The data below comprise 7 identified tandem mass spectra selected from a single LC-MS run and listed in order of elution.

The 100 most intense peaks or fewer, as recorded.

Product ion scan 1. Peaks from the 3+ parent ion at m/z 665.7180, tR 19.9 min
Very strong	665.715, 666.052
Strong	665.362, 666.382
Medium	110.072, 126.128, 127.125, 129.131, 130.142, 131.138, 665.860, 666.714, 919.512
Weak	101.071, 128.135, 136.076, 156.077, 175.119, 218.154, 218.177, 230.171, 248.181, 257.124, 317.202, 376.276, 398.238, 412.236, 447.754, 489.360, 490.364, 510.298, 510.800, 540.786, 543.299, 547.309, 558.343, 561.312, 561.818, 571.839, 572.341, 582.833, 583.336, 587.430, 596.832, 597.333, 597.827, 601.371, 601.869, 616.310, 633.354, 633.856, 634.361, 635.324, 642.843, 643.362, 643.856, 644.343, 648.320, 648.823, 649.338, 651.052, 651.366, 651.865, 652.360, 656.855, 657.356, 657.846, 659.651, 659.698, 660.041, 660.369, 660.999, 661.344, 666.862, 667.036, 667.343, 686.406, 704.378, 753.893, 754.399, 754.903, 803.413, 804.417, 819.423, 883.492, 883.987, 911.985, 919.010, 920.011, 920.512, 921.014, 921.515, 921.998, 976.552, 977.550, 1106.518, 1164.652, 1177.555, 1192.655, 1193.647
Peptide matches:
1) [+229.1629]-SGNSSK[+229.1629]PSSTDLK[+229.1629] (confidence 90%)
Modifications: a TMT 6/10/11-plex tag on the N-terminus, a TMT 6/10/11-plex tag on K6 and a TMT 6/10/11-plex tag on K13 | Chemical formula: C76[13C]12H150N19[15N]3O29 | Calculated mass: 1994.1253 Da | Share of listed intensity explained: 53%
Peak annotations:
126.128  tag reporter
127.125  tag reporter
128.135  tag reporter
129.131  tag reporter
130.142  tag reporter
131.138  tag reporter
230.171  cleaved tag
317.202  b1
376.276  y1
489.360  y2
490.364  y2 M+1
510.298  b6^2
510.800  b6^2 M+1
665.715  prec^3
666.052  prec^3 M+1
666.382  prec^3 M+2
666.714  prec^3 M+3
753.893  b11^2
754.399  b11^2 M+1
754.903  b11^2 M+2
976.552  y7
977.550  y7 M+1

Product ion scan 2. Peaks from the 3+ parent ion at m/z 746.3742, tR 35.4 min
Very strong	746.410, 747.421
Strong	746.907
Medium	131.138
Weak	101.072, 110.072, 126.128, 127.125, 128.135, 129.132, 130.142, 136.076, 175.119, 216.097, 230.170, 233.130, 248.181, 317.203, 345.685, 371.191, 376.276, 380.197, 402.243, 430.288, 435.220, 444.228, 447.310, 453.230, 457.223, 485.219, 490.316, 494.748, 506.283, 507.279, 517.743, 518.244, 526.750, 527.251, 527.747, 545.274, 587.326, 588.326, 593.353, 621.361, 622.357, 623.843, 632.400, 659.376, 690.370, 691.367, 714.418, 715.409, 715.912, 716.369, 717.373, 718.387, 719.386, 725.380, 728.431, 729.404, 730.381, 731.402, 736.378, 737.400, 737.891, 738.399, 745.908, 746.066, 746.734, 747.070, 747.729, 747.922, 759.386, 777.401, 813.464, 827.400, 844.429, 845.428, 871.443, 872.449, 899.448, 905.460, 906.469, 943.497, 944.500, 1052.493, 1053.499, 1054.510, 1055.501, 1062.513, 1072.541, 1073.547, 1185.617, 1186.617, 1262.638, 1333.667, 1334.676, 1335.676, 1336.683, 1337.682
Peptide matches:
1) [+229.1629]-FEPSSQM[+15.9949]IEVQEGQNLR (confidence 99%)
Modifications: a TMT 6/10/11-plex tag on the N-terminus and oxidation on M7 | Chemical formula: C92[13C]4H154N25[15N]O33S | Calculated mass: 2236.0997 Da | Share of listed intensity explained: 29%
Peak annotations:
101.072  imm(Q)
126.128  tag reporter
127.125  tag reporter
128.135  tag reporter
129.132  tag reporter
130.142  tag reporter
131.138  tag reporter
175.119  y1
230.170  cleaved tag
402.243  y3
506.283  b2
587.326  y5
588.326  y5 M+1
690.370  b4
716.369  y6
717.373  y6 M+1
759.386  b5-18
777.401  b5
827.400  y7-17
844.429  y7
845.428  y7 M+1
905.460  b6
906.469  b6 M+1
943.497  y8
944.500  y8 M+1
1052.493  b7
1053.499  b7 M+1
1054.510  b7 M+2
1072.541  y9
1073.547  y9 M+1
1185.617  y10
1186.617  y10 M+1
Likely interfering peptide: [+229.1629]-SLYYDMNK[+229.1629] (2+), giving y1 376.276, b2 430.288, y2 490.316, b3 593.353, y3 621.361, b5 871.443, y5 899.448, y6 1062.513

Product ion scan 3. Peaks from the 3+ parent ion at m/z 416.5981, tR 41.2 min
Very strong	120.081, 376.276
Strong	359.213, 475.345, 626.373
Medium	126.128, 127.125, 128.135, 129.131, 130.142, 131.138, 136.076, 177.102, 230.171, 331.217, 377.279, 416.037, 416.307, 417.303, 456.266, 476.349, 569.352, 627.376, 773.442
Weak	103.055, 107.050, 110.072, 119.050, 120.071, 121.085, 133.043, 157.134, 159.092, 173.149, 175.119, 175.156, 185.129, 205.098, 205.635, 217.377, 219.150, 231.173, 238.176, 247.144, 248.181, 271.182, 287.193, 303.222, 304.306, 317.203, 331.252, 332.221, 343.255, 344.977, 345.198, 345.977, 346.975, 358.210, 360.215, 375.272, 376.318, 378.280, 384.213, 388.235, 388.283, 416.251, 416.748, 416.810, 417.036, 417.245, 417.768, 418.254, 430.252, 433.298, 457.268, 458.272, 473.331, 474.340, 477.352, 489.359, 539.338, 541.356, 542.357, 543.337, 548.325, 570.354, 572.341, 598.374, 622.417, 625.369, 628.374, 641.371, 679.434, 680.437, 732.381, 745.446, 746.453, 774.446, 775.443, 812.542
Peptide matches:
1) [+229.1629]-EPLGFVK[+229.1629] (confidence 98%)
Modifications: a TMT 6/10/11-plex tag on the N-terminus and a TMT 6/10/11-plex tag on K7 | Chemical formula: C54[13C]8H100N10[15N]2O14 | Calculated mass: 1246.7691 Da | Share of listed intensity explained: 77%
Peak annotations:
120.081  imm(F)
121.085  imm(F) M+1
126.128  tag reporter
127.125  tag reporter
128.135  tag reporter
129.131  tag reporter
130.142  tag reporter
131.138  tag reporter
177.102  internal GF-28
205.098  internal GF
219.150  internal FV-28
230.171  cleaved tag
231.173  cleaved tag M+1
238.176  y2^2
247.144  internal FV
331.217  a1
332.221  a1 M+1
359.213  b1
360.215  b1 M+1
376.276  y1
377.279  y1 M+1
378.280  y1 M+2
456.266  b2
457.268  b2 M+1
458.272  b2 M+2
475.345  y2
476.349  y2 M+1
477.352  y2 M+2
541.356  a3
542.357  a3 M+1
569.352  b3
570.354  b3 M+1
598.374  a4
622.417  y3
626.373  b4
627.376  b4 M+1
628.374  b4 M+2
679.434  y4
680.437  y4 M+1
745.446  a5
746.453  a5 M+1
773.442  b5
774.446  b5 M+1
775.443  b5 M+2

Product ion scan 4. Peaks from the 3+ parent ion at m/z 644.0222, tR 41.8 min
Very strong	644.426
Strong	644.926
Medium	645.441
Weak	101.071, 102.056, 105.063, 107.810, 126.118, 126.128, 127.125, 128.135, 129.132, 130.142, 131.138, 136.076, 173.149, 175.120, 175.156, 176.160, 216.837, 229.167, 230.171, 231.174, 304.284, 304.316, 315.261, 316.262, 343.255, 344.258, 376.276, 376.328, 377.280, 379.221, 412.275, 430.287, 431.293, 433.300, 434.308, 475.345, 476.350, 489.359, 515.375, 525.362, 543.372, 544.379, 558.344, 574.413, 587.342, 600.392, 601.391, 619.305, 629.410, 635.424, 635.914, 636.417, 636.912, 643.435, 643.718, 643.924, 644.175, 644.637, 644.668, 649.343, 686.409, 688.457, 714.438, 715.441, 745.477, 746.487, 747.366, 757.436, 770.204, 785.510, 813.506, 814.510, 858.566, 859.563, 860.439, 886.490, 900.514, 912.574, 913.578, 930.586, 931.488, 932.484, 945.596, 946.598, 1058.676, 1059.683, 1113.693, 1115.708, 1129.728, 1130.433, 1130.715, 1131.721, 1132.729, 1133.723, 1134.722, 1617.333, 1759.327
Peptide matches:
1) [+229.1629]-LSGAQAELALQEESVR (confidence 99%)
Modifications: a TMT 6/10/11-plex tag on the N-terminus | Chemical formula: C79[13C]4H141N22[15N]O29 | Calculated mass: 1929.0370 Da | Share of listed intensity explained: 15%
Peak annotations:
101.071  imm(Q)
102.056  imm(E)
126.118  tag reporter
126.128  tag reporter
127.125  tag reporter
128.135  tag reporter
129.132  tag reporter
130.142  tag reporter
131.138  tag reporter
175.120  y1
230.171  cleaved tag
231.174  cleaved tag M+1
315.261  a1
316.262  a1 M+1
343.255  b1
344.258  b1 M+1
412.275  b2-18
430.287  b2
431.293  b2 M+1
558.344  b4
619.305  y5
686.409  b5
747.366  y6
757.436  b6
886.490  b7
931.488  y8
932.484  y8 M+1
Likely interfering peptide: [+229.1629]-ISIGNVVK[+229.1629] (2+), giving y1 376.276, y2 475.345, b3 543.372, y3 574.413, b4 600.392, y4 688.457, b5 714.438, y5 745.477, b6 813.506, y6 858.566, b7 912.574, y7 945.596

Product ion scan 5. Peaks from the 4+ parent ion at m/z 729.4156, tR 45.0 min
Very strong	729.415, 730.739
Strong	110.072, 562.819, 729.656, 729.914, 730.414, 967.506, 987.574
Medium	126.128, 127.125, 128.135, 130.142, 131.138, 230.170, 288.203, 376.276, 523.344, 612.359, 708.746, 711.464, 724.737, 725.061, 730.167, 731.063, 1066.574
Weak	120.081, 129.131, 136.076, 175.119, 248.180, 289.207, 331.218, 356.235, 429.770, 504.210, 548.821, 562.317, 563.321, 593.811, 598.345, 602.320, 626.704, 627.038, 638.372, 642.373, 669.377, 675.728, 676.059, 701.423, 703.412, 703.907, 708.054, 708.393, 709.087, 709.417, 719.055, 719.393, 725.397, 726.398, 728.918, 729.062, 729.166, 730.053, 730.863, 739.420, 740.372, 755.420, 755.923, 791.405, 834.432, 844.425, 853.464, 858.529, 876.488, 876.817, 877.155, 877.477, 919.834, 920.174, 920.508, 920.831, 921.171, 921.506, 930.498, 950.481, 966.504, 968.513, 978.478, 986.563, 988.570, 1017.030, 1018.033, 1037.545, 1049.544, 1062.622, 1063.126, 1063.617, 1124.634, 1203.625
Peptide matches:
1) [+229.1629]-K[+229.1629]INETFVDK[+229.1629]DFVPYQDIR (confidence 99%)
Modifications: a TMT 6/10/11-plex tag on the N-terminus, a TMT 6/10/11-plex tag on K1 and a TMT 6/10/11-plex tag on K9 | Chemical formula: C126[13C]12H215N28[15N]3O37 | Calculated mass: 2913.6209 Da | Share of listed intensity explained: 29%
Peak annotations:
120.081  imm(F)
126.128  tag reporter
127.125  tag reporter
128.135  tag reporter
129.131  tag reporter
130.142  tag reporter
131.138  tag reporter
136.076  imm(Y)
175.119  y1
230.170  cleaved tag
288.203  y2
289.207  y2 M+1
626.704  b10^3
627.038  b10^3 M+1
675.728  b11^3
676.059  b11^3 M+1
703.412  b8^2
708.746  b12^3
709.087  b12^3 M+1
709.417  b12^3 M+2
729.415  prec^4
755.420  y10^2
755.923  y10^2 M+1
791.405  y6
853.464  y12-18^2
876.488  b16^3
876.817  b16^3 M+1
877.155  b16^3 M+2
1037.545  y8
1062.622  b12^2
1063.126  b12^2 M+1

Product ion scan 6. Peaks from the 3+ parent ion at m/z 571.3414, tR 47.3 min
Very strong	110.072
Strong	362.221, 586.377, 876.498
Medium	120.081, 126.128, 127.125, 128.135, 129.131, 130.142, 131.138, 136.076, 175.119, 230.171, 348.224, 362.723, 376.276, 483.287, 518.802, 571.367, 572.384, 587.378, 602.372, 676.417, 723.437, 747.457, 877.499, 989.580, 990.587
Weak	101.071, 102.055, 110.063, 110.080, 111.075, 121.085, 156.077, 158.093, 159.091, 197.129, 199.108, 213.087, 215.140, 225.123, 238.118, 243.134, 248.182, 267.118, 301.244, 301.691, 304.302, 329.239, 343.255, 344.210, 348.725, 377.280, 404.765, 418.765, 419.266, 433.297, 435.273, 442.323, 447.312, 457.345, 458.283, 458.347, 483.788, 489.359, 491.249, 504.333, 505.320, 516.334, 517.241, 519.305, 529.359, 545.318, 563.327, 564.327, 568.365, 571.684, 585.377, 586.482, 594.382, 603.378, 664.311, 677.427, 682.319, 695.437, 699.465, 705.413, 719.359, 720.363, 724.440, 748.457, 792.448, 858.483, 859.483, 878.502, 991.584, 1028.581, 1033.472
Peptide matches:
1) [+229.1629]-VISGHLEALQFLR (confidence 99%)
Modifications: a TMT 6/10/11-plex tag on the N-terminus | Chemical formula: C76[13C]4H131N20[15N]O20 | Calculated mass: 1710.9984 Da | Share of listed intensity explained: 71%
Peak annotations:
101.071  imm(Q)
102.055  imm(E)
110.072  imm(H)
111.075  imm(H) M+1
120.081  imm(F)
121.085  imm(F) M+1
126.128  tag reporter
127.125  tag reporter
128.135  tag reporter
129.131  tag reporter
130.142  tag reporter
131.138  tag reporter
158.093  y1-17
175.119  y1
215.140  internal LE-28
225.123  internal LE-18
230.171  cleaved tag
243.134  internal LE
301.244  a1
329.239  b1
362.221  b5^2
362.723  b5^2 M+1
418.765  b6^2
419.266  b6^2 M+1
435.273  y3
442.323  b2
483.287  b7^2
483.788  b7^2 M+1
518.802  b8^2
519.305  b8^2 M+1
529.359  b3
545.318  y4-18
563.327  y4
564.327  y4 M+1
568.365  b4-18
586.377  b4
587.378  b4 M+1
676.417  y5
677.427  y5 M+1
695.437  a5
723.437  b5
724.440  b5 M+1
747.457  y6
748.457  y6 M+1
858.483  y7-18
859.483  y7-18 M+1
876.498  y7
877.499  y7 M+1
878.502  y7 M+2
989.580  y8
990.587  y8 M+1
991.584  y8 M+2

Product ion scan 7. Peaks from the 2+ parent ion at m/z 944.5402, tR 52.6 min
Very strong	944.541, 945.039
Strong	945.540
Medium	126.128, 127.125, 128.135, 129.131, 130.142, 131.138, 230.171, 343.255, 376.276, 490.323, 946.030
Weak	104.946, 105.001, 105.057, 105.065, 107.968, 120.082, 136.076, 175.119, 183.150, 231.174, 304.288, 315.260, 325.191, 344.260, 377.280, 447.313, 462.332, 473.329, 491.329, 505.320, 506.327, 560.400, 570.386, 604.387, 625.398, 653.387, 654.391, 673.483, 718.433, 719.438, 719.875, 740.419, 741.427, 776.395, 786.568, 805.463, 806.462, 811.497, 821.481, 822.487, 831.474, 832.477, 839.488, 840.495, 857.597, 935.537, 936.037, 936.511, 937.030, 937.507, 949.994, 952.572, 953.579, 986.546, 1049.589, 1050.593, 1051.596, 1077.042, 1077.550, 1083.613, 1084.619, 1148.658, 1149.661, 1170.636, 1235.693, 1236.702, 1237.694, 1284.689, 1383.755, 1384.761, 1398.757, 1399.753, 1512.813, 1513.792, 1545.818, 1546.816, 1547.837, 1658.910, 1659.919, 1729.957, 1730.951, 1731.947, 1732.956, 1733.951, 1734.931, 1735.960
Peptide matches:
1) [+229.1629]-LFYSVLMSNVEK[+229.1629] (confidence 99%)
Modifications: a TMT 6/10/11-plex tag on the N-terminus and a TMT 6/10/11-plex tag on K12 | Chemical formula: C82[13C]8H144N16[15N]2O23S | Calculated mass: 1887.0582 Da | Share of listed intensity explained: 86%
Peak annotations:
120.082  imm(F)
126.128  tag reporter
127.125  tag reporter
128.135  tag reporter
129.131  tag reporter
130.142  tag reporter
131.138  tag reporter
136.076  imm(Y)
230.171  cleaved tag
231.174  cleaved tag M+1
315.260  a1
343.255  b1
344.260  b1 M+1
376.276  y1
377.280  y1 M+1
462.332  a2
490.323  b2
491.329  b2 M+1
505.320  y2
506.327  y2 M+1
604.387  y3
625.398  a3
653.387  b3
654.391  b3 M+1
718.433  y4
719.438  y4 M+1
740.419  b4
741.427  b4 M+1
805.463  y5
806.462  y5 M+1
811.497  a5
821.481  b5-18
822.487  b5-18 M+1
839.488  b5
840.495  b5 M+1
935.537  prec-18^2
936.037  prec-18^2 M+1
936.511  y6
937.507  y6 M+1
944.541  prec^2
945.039  prec^2 M+1
945.540  prec^2 M+2
952.572  b6
953.579  b6 M+1
1049.589  y7
1050.593  y7 M+1
1051.596  y7 M+2
1083.613  b7
1084.619  b7 M+1
1148.658  y8
1149.661  y8 M+1
1170.636  b8
1235.693  y9
1236.702  y9 M+1
1284.689  b9
1383.755  b10
1384.761  b10 M+1
1398.757  y10
1399.753  y10 M+1
1512.813  b11
1545.818  y11
1546.816  y11 M+1

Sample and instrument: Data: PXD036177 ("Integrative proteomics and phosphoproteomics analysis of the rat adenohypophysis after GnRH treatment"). The sample was prepared from Rattus norvegicus. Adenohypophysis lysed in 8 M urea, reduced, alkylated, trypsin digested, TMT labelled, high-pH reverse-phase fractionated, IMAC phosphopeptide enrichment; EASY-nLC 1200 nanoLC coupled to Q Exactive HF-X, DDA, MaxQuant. Conditions of this sample: material: adenohypophysis; multiplexed conditions: negative control and GnRH (gonadorelin) treated. Digestion protease: trypsin. Fragmentation method: HCD.